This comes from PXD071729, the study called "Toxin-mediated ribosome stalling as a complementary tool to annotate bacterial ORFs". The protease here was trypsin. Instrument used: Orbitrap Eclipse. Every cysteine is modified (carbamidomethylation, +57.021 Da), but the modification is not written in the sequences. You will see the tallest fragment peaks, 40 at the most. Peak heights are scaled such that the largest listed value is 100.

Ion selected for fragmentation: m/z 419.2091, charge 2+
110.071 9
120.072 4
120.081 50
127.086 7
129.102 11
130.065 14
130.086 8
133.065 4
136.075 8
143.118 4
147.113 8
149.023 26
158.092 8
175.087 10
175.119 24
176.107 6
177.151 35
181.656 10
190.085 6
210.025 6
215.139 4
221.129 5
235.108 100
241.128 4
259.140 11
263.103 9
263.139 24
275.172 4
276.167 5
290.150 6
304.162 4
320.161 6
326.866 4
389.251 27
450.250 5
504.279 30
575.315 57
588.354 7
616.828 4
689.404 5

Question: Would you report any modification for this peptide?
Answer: No.

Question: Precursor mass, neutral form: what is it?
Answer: First m/z − 1.00728, then × 2: 836.404 Da.

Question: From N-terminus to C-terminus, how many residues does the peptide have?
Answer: A total of 7 residues.

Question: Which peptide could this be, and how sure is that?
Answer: DFADLTR, firm

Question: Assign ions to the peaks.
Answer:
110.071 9 none
120.072 4 none
120.081 50 F immonium
127.086 7 none
129.102 11 none
130.065 14 none
130.086 8 none
133.065 4 none
136.075 8 none
143.118 4 none
147.113 8 none
149.023 26 none
158.092 8 y1-NH3
175.087 10 none
175.119 24 y1
176.107 6 none
177.151 35 none
181.656 10 none
190.085 6 none
210.025 6 none
215.139 4 int(LT)
221.129 5 none
235.108 100 a2
241.128 4 none
259.140 11 y2-NH3
263.103 9 b2
263.139 24 none
275.172 4 none
276.167 5 y2
290.150 6 none
304.162 4 none
320.161 6 none
326.866 4 none
389.251 27 y3
450.250 5 none
504.279 30 y4
575.315 57 y5
588.354 7 none
616.828 4 none
689.404 5 none

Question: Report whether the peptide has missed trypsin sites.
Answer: None were missed.

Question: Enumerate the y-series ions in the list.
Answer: y1, y2, y3, y4 and y5.